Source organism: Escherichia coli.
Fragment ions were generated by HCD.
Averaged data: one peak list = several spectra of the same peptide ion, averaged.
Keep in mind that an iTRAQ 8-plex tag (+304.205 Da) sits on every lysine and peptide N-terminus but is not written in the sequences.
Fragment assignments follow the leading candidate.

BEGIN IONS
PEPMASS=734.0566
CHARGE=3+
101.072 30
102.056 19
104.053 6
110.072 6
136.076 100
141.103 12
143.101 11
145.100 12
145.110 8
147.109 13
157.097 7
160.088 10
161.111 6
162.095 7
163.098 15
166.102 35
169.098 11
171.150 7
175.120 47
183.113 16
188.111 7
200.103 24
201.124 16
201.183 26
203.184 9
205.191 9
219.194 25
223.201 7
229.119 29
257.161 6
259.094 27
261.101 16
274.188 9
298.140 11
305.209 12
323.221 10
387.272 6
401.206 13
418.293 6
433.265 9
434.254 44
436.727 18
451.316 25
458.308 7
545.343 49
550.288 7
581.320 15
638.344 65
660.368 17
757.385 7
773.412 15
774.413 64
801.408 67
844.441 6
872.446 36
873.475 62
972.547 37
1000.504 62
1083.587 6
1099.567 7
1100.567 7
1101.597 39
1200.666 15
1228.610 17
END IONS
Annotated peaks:
101.072: imm. Q
102.056: imm. E
136.076: imm. Y
175.120: y1
200.103: int. AQ
201.124: int. VE-CO
229.119: int. VE
257.161: y2-NH3
274.188: y2
305.209: whole tag
387.272: y3
434.254: b1
458.308: y4
545.343: y5
581.320: b2
638.344: b3
660.368: y6
757.385: y7-NH3
773.412: a4
774.413: y7
801.408: b4
844.441: a5
872.446: b5
873.475: y8
972.547: y9
1000.504: b6
1083.587: y10-H2O
1099.567: b7
1100.567: prec^2+
1101.597: y10
1200.666: y11
1228.610: b8
What it could be: {"EFGYAQVEVVNDSALVR": "very strong, 99%"}
Mods: only the fixed ones | Molecular formula: C91[13C]7H154N25[15N]O31 | Matched intensity: 70%